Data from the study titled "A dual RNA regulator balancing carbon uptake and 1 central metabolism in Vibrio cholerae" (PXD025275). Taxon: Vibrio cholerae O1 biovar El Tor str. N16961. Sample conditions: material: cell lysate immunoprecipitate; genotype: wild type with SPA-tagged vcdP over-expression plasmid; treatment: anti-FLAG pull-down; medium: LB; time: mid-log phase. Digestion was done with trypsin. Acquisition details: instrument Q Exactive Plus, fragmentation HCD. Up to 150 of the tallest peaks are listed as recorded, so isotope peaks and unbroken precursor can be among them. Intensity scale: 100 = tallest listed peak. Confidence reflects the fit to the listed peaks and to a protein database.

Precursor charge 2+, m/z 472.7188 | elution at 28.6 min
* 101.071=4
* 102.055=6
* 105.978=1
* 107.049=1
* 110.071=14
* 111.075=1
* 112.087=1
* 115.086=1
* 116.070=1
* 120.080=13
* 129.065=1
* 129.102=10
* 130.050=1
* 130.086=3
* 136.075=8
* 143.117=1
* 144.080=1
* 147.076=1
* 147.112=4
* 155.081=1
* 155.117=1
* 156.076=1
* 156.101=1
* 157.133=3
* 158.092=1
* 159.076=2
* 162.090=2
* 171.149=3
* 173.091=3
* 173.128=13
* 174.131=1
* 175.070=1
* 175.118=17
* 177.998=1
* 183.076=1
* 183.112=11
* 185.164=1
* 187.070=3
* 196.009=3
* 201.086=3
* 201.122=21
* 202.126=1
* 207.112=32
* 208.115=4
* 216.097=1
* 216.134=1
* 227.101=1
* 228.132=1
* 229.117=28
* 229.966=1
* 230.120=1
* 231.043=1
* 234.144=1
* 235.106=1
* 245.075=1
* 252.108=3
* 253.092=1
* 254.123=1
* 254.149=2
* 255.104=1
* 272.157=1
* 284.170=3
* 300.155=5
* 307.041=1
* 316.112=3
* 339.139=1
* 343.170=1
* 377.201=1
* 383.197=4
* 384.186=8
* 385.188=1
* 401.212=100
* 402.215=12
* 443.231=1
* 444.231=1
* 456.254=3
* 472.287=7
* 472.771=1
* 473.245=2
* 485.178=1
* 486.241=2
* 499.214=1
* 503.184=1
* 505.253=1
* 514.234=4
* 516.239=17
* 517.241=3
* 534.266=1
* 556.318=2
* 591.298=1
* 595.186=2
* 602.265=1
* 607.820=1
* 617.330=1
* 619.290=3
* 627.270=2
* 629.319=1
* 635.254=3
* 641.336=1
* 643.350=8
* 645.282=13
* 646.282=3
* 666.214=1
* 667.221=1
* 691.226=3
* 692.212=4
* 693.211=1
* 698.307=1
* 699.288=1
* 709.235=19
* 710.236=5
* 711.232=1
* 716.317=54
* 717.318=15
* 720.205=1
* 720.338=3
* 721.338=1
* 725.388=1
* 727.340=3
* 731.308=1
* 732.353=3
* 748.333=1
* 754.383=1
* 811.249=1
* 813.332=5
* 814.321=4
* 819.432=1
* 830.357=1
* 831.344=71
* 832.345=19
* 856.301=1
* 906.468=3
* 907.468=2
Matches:
1. IN(+0.98)AEDPER (confident)
PTMs: deamidation on N2
Calculated monoisotopic mass: 943.4247 Da
Share of listed intensity explained: 61%
Bond coverage: 6 of 7
Neutral mass: 943.423 Da
Peak identities: imm(E) 102.055, imm(R-NH3) 112.087, y1-NH3 158.092, int(N(+0.98)A-CO) 159.076, int(AE-CO) 173.091, y1 175.118, int(AE-H2O) 183.076, int(N(+0.98)A) 187.070, int(AE) 201.086, a2 201.122, a2 iso1 202.126, int(PE) 227.101, b2 229.117, b2 iso1 230.120, int(ED) 245.075, a3 272.157, b3 300.155, int(N(+0.98)AE) 316.112, y3-NH3 384.186, y3-NH3 iso1 385.188, y3 401.212, y3 iso1 402.215, y4-NH3 499.214, y4 516.239, y4 iso1 517.241, y5-H2O 627.270, y5 645.282, y5 iso1 646.282, y6-H2O 698.307, y6-NH3 699.288, y6 716.317, y6 iso1 717.318, y7-H2O 813.332, y7-NH3 814.321, y7 831.344, y7 iso1 832.345